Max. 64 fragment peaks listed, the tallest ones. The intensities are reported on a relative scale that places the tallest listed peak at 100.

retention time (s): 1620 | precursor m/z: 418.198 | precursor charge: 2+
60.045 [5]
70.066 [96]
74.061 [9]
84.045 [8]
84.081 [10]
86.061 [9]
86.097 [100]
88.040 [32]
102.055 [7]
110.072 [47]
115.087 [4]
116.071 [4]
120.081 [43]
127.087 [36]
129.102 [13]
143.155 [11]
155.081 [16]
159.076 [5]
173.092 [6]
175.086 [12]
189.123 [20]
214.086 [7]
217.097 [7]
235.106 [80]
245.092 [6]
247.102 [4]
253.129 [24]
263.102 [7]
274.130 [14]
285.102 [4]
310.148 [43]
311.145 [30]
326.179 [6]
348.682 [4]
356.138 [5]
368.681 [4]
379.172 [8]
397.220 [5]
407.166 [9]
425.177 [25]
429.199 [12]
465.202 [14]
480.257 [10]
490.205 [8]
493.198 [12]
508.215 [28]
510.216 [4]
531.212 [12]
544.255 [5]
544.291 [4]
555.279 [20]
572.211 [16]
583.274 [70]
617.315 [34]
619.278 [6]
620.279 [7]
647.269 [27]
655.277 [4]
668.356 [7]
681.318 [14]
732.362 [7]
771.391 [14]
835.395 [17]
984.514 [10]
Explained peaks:
* 189.123 = y2 +LG
* 326.179 = y3 +H
* 397.220 = y4 +A
* 544.255 = y5 +M[+15.9949]
* 681.318 = y6 +H
* 155.081 = b2 +GP
* 510.216 = b5 +HM[+15.9949]A
* 647.269 = b6 +H
* 480.257 = y5-CH4SO
* 617.315 = y6-CH4SO
* 274.130 = b3-H2O
* 583.274 = b6-CH4SO
* 127.087 = a2
* 619.278 = a6
* 356.138 = internal HM[+15.9949]A
* 493.198 = internal HM[+15.9949]AH
* 70.066 = P immonium
* 86.097 = L/I immonium
* 110.072 = H immonium
Proposed peptides:
- GPHM[+15.9949]AHLG (0.99)
Calculated monoisotopic mass: 834.3807 Da
Matched intensity: 46%
Cleavages seen: 5 of 7
Protein: Enamelin (ENAM, Q9NRM1)
Position in protein: 68-75
Stretches of unproven order: G1-P2, L7-G8

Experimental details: The sample originates from Homo sapiens. Conditions of this sample: material: tooth enamel (archaeological remains). The experiment did not involve protease digestion of the sample. Acquisition was done on Q Exactive.